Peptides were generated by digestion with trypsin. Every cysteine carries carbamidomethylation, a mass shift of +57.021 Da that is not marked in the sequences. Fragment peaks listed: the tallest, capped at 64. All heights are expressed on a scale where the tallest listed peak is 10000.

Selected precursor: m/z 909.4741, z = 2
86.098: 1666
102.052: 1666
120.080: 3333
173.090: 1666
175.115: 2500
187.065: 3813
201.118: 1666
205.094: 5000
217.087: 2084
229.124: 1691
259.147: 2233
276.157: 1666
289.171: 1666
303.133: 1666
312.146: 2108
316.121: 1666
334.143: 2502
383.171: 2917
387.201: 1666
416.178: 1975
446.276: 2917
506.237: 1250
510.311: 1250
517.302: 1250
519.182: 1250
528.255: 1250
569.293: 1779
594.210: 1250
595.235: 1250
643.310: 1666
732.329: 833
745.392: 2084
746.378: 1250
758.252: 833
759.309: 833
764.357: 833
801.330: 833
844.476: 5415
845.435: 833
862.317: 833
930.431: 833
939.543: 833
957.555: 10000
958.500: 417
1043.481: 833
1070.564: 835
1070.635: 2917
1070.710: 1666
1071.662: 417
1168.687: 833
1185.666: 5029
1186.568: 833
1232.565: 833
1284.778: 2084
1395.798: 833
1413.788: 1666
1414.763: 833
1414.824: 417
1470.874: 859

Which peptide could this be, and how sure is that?
AEFGEVDILVNNAGITR (99%)

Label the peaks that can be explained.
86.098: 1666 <imm. L/I>
102.052: 1666 <imm. E>
120.080: 3333 <imm. F>
173.090: 1666 <a2>
175.115: 2500 <y1>
187.065: 3813 <none>
201.118: 1666 <none>
205.094: 5000 <int. FG>
217.087: 2084 <none>
229.124: 1691 <none>
259.147: 2233 <y2-17>
276.157: 1666 <y2>
289.171: 1666 <none>
303.133: 1666 <none>
312.146: 2108 <none>
316.121: 1666 <none>
334.143: 2502 <int. EFG>
383.171: 2917 <none>
387.201: 1666 <none>
416.178: 1975 <none>
446.276: 2917 <y4>
506.237: 1250 <none>
510.311: 1250 <none>
517.302: 1250 <y5>
519.182: 1250 <none>
528.255: 1250 <none>
569.293: 1779 <none>
594.210: 1250 <none>
595.235: 1250 <none>
643.310: 1666 <none>
732.329: 833 <none>
745.392: 2084 <y7>
746.378: 1250 <none>
758.252: 833 <none>
759.309: 833 <none>
764.357: 833 <none>
801.330: 833 <none>
844.476: 5415 <y8>
845.435: 833 <none>
862.317: 833 <none>
930.431: 833 <none>
939.543: 833 <y9-18>
957.555: 10000 <y9>
958.500: 417 <none>
1043.481: 833 <none>
1070.564: 835 <none>
1070.635: 2917 <y10>
1070.710: 1666 <none>
1071.662: 417 <none>
1168.687: 833 <none>
1185.666: 5029 <y11>
1186.568: 833 <none>
1232.565: 833 <none>
1284.778: 2084 <y12>
1395.798: 833 <y13-18>
1413.788: 1666 <y13>
1414.763: 833 <none>
1414.824: 417 <none>
1470.874: 859 <none>

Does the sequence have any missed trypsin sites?
No missed cleavages.